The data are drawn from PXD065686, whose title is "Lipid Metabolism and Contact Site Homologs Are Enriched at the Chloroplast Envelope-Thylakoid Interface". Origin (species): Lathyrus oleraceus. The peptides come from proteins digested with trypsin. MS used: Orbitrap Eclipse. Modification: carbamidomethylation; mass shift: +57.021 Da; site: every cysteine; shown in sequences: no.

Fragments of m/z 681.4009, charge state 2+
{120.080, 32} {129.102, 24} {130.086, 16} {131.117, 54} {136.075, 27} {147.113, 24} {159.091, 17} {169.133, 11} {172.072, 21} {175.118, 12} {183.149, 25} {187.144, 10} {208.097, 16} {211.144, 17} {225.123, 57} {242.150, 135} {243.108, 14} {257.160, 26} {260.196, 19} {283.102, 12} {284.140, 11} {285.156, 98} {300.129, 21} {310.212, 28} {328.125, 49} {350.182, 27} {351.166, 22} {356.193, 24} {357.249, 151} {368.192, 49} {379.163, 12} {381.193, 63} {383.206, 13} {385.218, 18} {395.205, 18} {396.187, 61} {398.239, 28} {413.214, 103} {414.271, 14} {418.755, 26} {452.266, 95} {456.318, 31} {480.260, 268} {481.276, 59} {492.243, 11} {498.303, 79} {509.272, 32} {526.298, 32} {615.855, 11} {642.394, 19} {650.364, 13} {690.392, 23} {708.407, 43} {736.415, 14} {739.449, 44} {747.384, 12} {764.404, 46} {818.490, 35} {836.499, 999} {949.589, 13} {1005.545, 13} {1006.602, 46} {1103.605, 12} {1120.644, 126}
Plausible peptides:
- LQNGIPPWVPLK	99%
Calculated mass: 1360.7867 Da
Mass error: +0.4 ppm
Explained intensity: 78%
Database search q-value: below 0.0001
Source protein: GYF domain-containing protein (KIW84_076767, A0A9D4VXE0)
Measured neutral mass: 1360.787 Da
Assignments:
129.102 y1-H2O
130.086 y1-NH3
147.113 y1
159.091 imm. W
172.072 internal-NG
183.149 internal-IP-CO
211.144 internal-IP
225.123 b2-NH3
242.150 b2
243.108 internal-QN
260.196 y2
284.140 internal-PW
285.156 internal-NGI
300.129 internal-QNG
310.212 internal-VPL
356.193 b3
357.249 y3
381.193 internal-PPW
383.206 internal-PWV
385.218 a4
395.205 b4-H2O
396.187 b4-NH3
413.214 b4
418.755 y7²⁺
456.318 y4
480.260 internal-PPWV
498.303 a5
509.272 b5-NH3
526.298 b5
642.394 y5
690.392 internal-PPWVPL
739.449 y6
836.499 y7
949.589 y8
1005.545 b9
1006.602 y9
1120.644 y10